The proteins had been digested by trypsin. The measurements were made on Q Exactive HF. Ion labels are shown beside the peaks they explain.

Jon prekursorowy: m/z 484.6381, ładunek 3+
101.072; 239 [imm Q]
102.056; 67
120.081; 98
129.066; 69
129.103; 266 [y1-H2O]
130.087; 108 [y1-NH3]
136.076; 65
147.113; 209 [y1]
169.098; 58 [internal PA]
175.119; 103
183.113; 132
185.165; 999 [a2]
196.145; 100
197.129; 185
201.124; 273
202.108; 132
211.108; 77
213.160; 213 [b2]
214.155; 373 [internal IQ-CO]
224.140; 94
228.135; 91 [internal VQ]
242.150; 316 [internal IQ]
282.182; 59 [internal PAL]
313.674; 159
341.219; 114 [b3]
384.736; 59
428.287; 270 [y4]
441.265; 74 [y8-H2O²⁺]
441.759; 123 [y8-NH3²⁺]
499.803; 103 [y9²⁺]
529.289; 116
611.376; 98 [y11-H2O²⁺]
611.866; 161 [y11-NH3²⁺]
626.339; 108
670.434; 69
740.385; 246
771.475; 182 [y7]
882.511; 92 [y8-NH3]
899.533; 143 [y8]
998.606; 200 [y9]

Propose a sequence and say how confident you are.
VIQIVQTNKPALK 0.99

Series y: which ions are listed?
y1, y4, y7, y8 and y9.

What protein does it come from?
Heat shock protein 20.7 (A4U847, Locusta migratoria), residues 155 to 167.